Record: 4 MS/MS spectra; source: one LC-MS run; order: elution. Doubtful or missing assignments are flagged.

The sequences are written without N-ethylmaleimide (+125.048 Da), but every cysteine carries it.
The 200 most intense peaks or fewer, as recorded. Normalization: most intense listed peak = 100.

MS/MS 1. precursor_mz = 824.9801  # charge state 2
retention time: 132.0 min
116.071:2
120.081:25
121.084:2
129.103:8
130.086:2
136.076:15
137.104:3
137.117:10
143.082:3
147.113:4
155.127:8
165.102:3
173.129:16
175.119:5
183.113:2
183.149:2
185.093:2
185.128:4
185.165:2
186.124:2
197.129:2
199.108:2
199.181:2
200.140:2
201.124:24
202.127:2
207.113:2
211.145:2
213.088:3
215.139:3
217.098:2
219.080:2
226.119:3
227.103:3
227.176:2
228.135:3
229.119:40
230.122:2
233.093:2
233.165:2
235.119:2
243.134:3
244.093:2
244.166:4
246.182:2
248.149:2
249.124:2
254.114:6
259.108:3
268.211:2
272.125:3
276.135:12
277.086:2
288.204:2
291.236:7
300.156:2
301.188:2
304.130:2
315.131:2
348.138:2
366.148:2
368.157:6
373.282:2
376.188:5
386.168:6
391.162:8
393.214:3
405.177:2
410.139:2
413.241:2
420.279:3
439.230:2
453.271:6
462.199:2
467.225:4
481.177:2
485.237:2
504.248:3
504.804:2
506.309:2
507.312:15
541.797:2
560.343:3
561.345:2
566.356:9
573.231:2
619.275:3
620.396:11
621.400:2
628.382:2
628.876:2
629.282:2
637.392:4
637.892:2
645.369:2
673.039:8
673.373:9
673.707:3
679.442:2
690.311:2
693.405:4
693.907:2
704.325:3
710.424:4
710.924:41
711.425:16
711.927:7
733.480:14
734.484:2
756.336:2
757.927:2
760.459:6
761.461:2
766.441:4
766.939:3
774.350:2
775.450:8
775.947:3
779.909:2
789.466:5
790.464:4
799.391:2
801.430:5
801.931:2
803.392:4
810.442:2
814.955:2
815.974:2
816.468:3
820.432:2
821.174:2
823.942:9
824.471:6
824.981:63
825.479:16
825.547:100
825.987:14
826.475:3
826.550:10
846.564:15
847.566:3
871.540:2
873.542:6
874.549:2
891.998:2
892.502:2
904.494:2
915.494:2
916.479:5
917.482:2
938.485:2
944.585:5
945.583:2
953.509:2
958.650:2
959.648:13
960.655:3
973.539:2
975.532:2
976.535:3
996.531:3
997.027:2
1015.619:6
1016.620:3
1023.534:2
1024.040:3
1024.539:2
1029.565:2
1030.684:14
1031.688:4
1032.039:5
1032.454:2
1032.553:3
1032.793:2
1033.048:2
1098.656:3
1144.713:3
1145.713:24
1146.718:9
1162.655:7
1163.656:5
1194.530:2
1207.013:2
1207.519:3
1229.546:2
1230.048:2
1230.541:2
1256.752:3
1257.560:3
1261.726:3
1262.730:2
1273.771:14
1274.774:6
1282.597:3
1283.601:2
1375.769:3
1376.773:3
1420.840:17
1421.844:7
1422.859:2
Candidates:
#1 VEFQDALLLLSEK[+8.0142]K[+8.0142] (0.99)
Error: +2.3 ppm
Matched intensity: 51%
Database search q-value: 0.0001
Species: Drosophila melanogaster
Stretches of unproven order: none
Explained peaks: 120.081 imm(F), 121.084 imm(F) isotope, 137.117 y1-H2O, 155.127 y1, 185.128 internal AL, 199.181 internal LL-CO, 201.124 a2, 202.127 a2 isotope, 227.176 internal LL, 229.119 b2, 230.122 b2 isotope, 244.093 internal QD, 276.135 internal FQ, 291.236 y2, 300.156 internal DAL, 315.131 internal QDA, 376.188 b3, 391.162 internal FQD, 405.177 internal EFQ, 413.241 internal DALL, 420.279 y3, 462.199 internal FQDA, 504.248 b4, 507.312 y4, 619.275 b5, 620.396 y5, 621.400 y5 isotope, 628.382 y11-H2O^2+, 637.392 y11^2+, 637.892 y11^2+ isotope, 690.311 b6, 710.924 y12^2+, 711.425 y12^2+ isotope, 711.927 y12^2+ 2nd isotope, 733.480 y6, 734.484 y6 isotope, 766.441 y13-H2O^2+, 766.939 y13-H2O^2+ isotope, 775.450 y13^2+, 775.947 y13^2+ isotope, 803.392 b7, 815.974 prec-H2O^2+, 816.468 prec-NH3^2+, 824.981 prec^2+, 825.479 prec^2+ isotope, 825.987 prec^2+ 2nd isotope, 846.564 y7, 847.566 y7 isotope, 916.479 b8, 917.482 b8 isotope, 959.648 y8, 960.655 y8 isotope, 1029.565 b9, 1030.684 y9, 1031.688 y9 isotope, 1145.713 y10, 1146.718 y10 isotope, 1256.752 y11-NH3, 1273.771 y11, 1274.774 y11 isotope, 1420.840 y12, 1421.844 y12 isotope, 1422.859 y12 2nd isotope

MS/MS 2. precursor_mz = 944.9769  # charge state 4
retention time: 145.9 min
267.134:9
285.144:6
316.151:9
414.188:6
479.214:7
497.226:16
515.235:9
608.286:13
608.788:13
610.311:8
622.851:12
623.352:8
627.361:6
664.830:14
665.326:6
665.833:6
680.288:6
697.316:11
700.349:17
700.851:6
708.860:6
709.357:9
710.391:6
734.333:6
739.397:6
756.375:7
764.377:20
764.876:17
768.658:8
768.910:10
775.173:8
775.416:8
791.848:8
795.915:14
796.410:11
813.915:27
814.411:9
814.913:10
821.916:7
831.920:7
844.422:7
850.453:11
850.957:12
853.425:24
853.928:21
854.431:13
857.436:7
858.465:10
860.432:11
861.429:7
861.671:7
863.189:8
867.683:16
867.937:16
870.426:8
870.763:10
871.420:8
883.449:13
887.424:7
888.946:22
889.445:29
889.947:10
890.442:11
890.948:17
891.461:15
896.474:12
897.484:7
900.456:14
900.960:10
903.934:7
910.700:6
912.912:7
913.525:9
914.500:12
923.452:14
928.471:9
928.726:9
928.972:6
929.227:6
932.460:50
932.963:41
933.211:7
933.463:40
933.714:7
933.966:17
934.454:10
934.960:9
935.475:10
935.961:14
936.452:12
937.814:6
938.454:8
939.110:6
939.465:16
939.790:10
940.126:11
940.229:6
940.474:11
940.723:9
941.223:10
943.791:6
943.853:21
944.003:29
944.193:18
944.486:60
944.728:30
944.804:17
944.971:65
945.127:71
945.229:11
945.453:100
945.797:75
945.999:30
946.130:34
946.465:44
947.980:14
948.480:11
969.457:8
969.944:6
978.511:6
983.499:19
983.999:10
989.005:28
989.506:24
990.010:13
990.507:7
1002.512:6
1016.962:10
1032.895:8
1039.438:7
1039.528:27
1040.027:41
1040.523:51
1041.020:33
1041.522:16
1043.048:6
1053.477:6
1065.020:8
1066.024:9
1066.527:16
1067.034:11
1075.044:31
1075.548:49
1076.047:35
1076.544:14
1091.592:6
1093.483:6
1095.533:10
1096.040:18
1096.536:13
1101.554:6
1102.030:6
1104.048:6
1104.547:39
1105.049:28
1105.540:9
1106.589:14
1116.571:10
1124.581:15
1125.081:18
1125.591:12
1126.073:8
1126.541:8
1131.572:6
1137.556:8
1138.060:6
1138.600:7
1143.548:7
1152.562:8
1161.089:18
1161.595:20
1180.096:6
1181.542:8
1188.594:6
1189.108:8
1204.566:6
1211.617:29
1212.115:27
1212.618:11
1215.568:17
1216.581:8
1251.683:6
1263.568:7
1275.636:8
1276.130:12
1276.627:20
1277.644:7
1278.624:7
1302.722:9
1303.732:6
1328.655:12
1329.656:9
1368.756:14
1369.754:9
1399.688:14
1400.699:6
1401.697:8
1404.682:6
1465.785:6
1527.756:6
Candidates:
#1 TMSRPVSTPEEIAQVATISAN[+0.9840]GDQAIGNLISEAM[+15.9949]KK via the M+2 peak (0.90)
Matched intensity: 42%
Species: Drosophila melanogaster
Stretches of unproven order: T1-T8, P9-E11, G22-A25, G27-I30, S31-K36
Explained peaks: 608.286 b11^2+, 608.788 b11^2+ isotope, 664.830 b12^2+, 665.326 b12^2+ isotope, 665.833 b12^2+ 2nd isotope, 700.349 b13^2+, 700.851 b13^2+ isotope, 709.357 y6, 764.377 b14^2+, 764.876 b14^2+ isotope, 795.915 y15^2+, 796.410 y15^2+ isotope, 813.915 b15^2+, 814.411 b15^2+ isotope, 814.913 b15^2+ 2nd isotope, 844.422 y16-H2O^2+, 853.425 y16^2+, 853.928 y16^2+ isotope, 854.431 y16^2+ 2nd isotope, 860.432 b8, 861.429 b8 isotope, 888.946 y17^2+, 889.445 y17^2+ isotope, 889.947 y17^2+ 2nd isotope, 890.442 y17^2+ 3rd isotope, 890.948 b17-H2O^2+, 900.456 y18-CH4SO^2+, 900.960 y18-CH4SO^2+ isotope, 923.452 y18-H2O^2+, 932.460 y18^2+, 932.963 y18^2+ isotope, 933.463 y18^2+ 2nd isotope, 933.966 y18^2+ 3rd isotope, 939.465 b9-H2O, 940.229 prec-NH3^4+, 940.474 prec-NH3^4+ isotope, 940.723 prec-NH3^4+ 2nd isotope, 944.486 prec^4+, 947.980 b18-NH3^2+, 948.480 b18-NH3^2+ isotope, 989.005 y19^2+, 989.506 y19^2+ isotope, 990.010 y19^2+ 2nd isotope, 990.507 y19^2+ 3rd isotope, 1039.528 y20^2+, 1040.027 y20^2+ isotope, 1040.523 y20^2+ 2nd isotope, 1041.020 y20^2+ 3rd isotope, 1043.048 y21-CH4SO^2+, 1066.527 y21-NH3^2+, 1067.034 y21-NH3^2+ isotope, 1075.044 y21^2+, 1075.548 y21^2+ isotope, 1076.047 y21^2+ 2nd isotope, 1076.544 y21^2+ 3rd isotope, 1106.589 y10, 1124.581 y22^2+, 1125.081 y22^2+ isotope, 1125.591 y22^2+ 2nd isotope, 1180.096 y23-NH3^2+, 1215.568 b11, 1216.581 b11 isotope, 1278.624 b25^2+, 1328.655 b12, 1329.656 b12 isotope, 1399.688 b13, 1400.699 b13 isotope, 1401.697 b13 2nd isotope, 1527.756 b14

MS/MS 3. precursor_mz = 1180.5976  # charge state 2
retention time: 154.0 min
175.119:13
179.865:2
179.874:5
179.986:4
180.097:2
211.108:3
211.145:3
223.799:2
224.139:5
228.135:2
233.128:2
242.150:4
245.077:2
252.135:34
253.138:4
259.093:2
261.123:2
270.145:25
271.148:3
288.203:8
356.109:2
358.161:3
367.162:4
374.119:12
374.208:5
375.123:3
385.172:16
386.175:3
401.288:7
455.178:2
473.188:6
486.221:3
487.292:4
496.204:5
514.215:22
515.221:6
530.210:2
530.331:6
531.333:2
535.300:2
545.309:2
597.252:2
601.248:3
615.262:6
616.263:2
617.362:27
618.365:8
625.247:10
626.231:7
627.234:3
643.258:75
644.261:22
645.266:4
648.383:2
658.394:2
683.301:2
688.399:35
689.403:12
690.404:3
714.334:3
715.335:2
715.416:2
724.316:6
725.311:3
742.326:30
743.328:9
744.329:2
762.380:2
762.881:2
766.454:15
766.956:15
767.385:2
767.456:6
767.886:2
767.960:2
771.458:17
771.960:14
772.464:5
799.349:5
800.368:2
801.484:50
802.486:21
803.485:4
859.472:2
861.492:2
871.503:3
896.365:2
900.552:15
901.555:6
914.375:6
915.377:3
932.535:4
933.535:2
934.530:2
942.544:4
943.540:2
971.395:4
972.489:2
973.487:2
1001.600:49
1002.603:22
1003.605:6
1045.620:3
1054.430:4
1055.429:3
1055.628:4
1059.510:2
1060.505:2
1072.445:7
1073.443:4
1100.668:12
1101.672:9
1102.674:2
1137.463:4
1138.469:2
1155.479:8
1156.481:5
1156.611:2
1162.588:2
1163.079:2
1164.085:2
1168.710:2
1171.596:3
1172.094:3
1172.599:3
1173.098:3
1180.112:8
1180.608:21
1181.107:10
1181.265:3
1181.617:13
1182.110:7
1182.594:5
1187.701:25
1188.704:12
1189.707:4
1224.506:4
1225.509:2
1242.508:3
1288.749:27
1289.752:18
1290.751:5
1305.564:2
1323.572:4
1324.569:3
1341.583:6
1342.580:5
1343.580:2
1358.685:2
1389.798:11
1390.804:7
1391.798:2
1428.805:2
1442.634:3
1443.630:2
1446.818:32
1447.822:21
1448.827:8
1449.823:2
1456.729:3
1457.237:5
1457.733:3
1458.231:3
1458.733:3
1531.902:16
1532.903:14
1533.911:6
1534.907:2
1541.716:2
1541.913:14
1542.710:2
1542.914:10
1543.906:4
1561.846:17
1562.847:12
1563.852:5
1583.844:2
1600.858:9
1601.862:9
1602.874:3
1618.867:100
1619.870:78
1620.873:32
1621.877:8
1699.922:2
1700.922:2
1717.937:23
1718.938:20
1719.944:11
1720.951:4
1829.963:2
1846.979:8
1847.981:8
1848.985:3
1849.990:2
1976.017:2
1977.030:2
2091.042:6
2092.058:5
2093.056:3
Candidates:
#1 [+42.0106]-VQDEEVGDGTTSVTVLASELLR (0.25)
#2 anything else (0.75)
Explained peaks: 175.119 y1, 242.150 a2, 245.077 internal DE, 252.135 b2-H2O, 253.138 b2-H2O isotope, 259.093 internal EE, 270.145 b2, 271.148 b2 isotope, 288.203 y2, 356.109 internal DEE-H2O, 358.161 internal EEV, 367.162 b3-H2O, 374.119 internal DEE, 375.123 internal DEE isotope, 385.172 b3, 386.175 b3 isotope, 401.288 y3, 473.188 internal DEEV, 486.221 a4, 496.204 b4-H2O, 514.215 b4, 515.221 b4 isotope, 530.331 y4, 531.333 y4 isotope, 615.262 a5, 616.263 a5 isotope, 617.362 y5, 618.365 y5 isotope, 625.247 b5-H2O, 626.231 b5-NH3, 627.234 b5-NH3 isotope, 643.258 b5, 644.261 b5 isotope, 645.266 b5 2nd isotope, 688.399 y6, 689.403 y6 isotope, 690.404 y6 2nd isotope, 714.334 a6, 715.335 a6 isotope, 724.316 b6-H2O, 742.326 b6, 743.328 b6 isotope, 744.329 b6 2nd isotope, 799.349 b7, 801.484 y7, 802.486 y7 isotope, 803.485 y7 2nd isotope, 859.472 y17^2+, 896.365 b8-H2O, 900.552 y8, 901.555 y8 isotope, 914.375 b8, 915.377 b8 isotope, 971.395 b9, 1001.600 y9, 1002.603 y9 isotope, 1003.605 y9 2nd isotope, 1054.430 b10-H2O, 1055.429 b10-H2O isotope, 1072.445 b10, 1073.443 b10 isotope, 1100.668 y10, 1101.672 y10 isotope, 1102.674 y10 2nd isotope, 1155.479 b11-H2O, 1156.481 b11-H2O isotope, 1171.596 prec-H2O^2+, 1172.094 prec-H2O^2+ isotope, 1172.599 prec-H2O^2+ 2nd isotope, 1173.098 prec-H2O^2+ 3rd isotope, 1187.701 y11, 1188.704 y11 isotope, 1189.707 y11 2nd isotope, 1242.508 b12-H2O, 1288.749 y12, 1289.752 y12 isotope, 1290.751 y12 2nd isotope, 1341.583 b13-H2O, 1342.580 b13-H2O isotope, 1343.580 b13-H2O 2nd isotope, 1389.798 y13, 1390.804 y13 isotope, 1391.798 y13 2nd isotope, 1428.805 y14-H2O, 1442.634 b14-H2O, 1443.630 b14-H2O isotope, 1446.818 y14, 1447.822 y14 isotope, 1448.827 y14 2nd isotope, 1449.823 y14 3rd isotope, 1561.846 y15, 1562.847 y15 isotope, 1563.852 y15 2nd isotope, 1600.858 y16-H2O, 1601.862 y16-H2O isotope, 1602.874 y16-H2O 2nd isotope, 1618.867 y16, 1619.870 y16 isotope, 1620.873 y16 2nd isotope, 1621.877 y16 3rd isotope, 1699.922 y17-H2O, 1700.922 y17-H2O isotope, 1717.937 y17, 1718.938 y17 isotope, 1719.944 y17 2nd isotope, 1720.951 y17 3rd isotope, 1829.963 y18-NH3, 1846.979 y18, 1847.981 y18 isotope, 1848.985 y18 2nd isotope, 1849.990 y18 3rd isotope, 1976.017 y19, 1977.030 y19 isotope, 2091.042 y20, 2092.058 y20 isotope, 2093.056 y20 2nd isotope

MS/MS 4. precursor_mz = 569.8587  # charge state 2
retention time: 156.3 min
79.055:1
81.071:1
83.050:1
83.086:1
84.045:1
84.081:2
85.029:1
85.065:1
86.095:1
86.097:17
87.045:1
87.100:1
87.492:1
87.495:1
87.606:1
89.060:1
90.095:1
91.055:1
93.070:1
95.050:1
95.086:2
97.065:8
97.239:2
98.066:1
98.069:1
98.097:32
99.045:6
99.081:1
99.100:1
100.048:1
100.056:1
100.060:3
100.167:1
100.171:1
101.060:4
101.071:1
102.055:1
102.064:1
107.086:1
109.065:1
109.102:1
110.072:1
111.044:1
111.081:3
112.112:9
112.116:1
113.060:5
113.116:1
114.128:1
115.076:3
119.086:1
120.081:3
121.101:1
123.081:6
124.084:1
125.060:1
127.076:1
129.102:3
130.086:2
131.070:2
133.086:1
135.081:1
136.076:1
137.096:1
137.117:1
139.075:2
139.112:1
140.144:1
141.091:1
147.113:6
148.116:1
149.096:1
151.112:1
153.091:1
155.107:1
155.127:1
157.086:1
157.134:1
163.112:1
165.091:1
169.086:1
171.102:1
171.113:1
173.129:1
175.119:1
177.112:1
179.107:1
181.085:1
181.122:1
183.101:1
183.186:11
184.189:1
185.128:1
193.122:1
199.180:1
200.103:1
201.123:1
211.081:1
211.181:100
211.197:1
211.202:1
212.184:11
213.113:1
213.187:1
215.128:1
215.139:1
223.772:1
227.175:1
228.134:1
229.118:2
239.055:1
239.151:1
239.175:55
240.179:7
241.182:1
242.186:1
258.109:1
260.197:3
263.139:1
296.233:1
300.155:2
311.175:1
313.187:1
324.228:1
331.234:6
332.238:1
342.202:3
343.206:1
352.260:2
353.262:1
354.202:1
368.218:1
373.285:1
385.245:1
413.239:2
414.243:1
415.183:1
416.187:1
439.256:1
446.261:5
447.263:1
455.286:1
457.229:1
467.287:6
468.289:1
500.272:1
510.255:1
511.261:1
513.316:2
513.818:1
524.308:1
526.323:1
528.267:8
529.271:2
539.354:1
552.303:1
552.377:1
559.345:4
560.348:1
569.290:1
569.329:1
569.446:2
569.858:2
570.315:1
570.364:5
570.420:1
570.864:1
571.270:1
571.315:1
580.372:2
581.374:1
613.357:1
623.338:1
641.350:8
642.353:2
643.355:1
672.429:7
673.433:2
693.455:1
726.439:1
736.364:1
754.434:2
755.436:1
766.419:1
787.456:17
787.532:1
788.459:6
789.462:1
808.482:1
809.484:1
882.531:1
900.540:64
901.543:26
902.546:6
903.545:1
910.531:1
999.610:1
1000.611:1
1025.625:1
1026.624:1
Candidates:
#1 [+26.0157]-IVIDLIDAIK (0.85)
#2 anything else (0.15)
Error: +1.7 ppm
Matched intensity: 67%
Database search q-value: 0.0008
Stretches of unproven order: none
Explained peaks: 84.081 imm(K-NH3), 86.097 imm(L/I), 87.100 imm(L/I) isotope, 112.112 a1, 113.116 a1 isotope, 129.102 y1-H2O, 130.086 y1-NH3, 147.113 y1, 148.116 y1 isotope, 157.134 internal AI-CO, 185.128 internal AI, 199.180 internal LI-CO, 201.123 internal ID-CO, 211.181 a2, 212.184 a2 isotope, 213.187 a2 2nd isotope, 227.175 internal LI, 229.118 internal ID, 239.175 b2, 240.179 b2 isotope, 241.182 b2 2nd isotope, 242.186 y2-H2O, 260.197 y2, 300.155 internal IDA, 331.234 y3, 332.238 y3 isotope, 342.202 internal IDL, 343.206 internal IDL isotope, 352.260 b3, 353.262 b3 isotope, 413.239 internal LIDA, 414.243 internal LIDA isotope, 446.261 y4, 447.263 y4 isotope, 455.286 internal IDLI, 457.229 internal DLID, 467.287 b4, 468.289 b4 isotope, 552.377 a5, 559.345 y5, 560.348 y5 isotope, 569.858 prec^2+, 580.372 b5, 581.374 b5 isotope, 672.429 y6, 673.433 y6 isotope, 693.455 b6, 787.456 y7, 788.459 y7 isotope, 789.462 y7 2nd isotope, 808.482 b7, 809.484 b7 isotope, 882.531 y8-H2O, 900.540 y8, 901.543 y8 isotope, 902.546 y8 2nd isotope, 903.545 y8 3rd isotope, 999.610 y9, 1000.611 y9 isotope

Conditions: Material from Drosophila melanogaster was analysed. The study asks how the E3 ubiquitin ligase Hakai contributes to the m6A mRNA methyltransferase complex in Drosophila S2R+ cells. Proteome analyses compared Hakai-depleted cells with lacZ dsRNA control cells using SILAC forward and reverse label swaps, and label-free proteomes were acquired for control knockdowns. Sample conditions: strain: S2R+; material: cells; silac mix: Hakai knockdown (heavy) vs lacZ control knockdown (light), forward. Proteins were cut into peptides with trypsin. The instrument was Q Exactive Plus, and the fragmentation method was HCD.